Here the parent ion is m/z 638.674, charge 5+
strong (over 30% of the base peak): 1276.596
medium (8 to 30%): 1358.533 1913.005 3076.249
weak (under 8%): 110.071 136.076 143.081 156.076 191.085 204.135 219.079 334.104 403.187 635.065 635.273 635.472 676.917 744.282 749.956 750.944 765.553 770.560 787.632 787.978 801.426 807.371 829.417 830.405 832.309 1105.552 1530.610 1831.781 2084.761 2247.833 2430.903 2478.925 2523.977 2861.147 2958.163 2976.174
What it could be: {"LTNHSLYLYGHC[Carbamidomethyl]AEGDC[Trioxidation]REDEHAHEGK": "35%"}
Neutral mass: 3188.334 Da
Matched peaks: 110.071: imm. H; 136.076: imm. Y; 204.135: y2; 403.187: y10^3; 635.065: precursor-H2O^5; 635.273: precursor-NH3^5; 635.472: precursor-NH3^5+i; 749.956: y19^3; 787.632: y20^3; 801.426: a7; 807.371: y7; 829.417: b7; 1105.552: b9; 1358.533: y11; 1530.610: y13; 1831.781: b16; 2084.761: y18; 2247.833: y19; 2523.977: y21; 2861.147: y24; 2958.163: y25-NH3; 3076.249: y26

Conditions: The sample was obtained from Escherichia coli. Sample details: strain: chi1488 (minicell-producing); material: minicells (cell poles); extract: anti-GFP pull-down of MS2-GFP-bound RNA, on-bead tryptic digest. Digested with trypsin. Analysis was carried out on Q Exactive Plus. Fragments with a clear isotope pattern were recalculated as singly charged ions.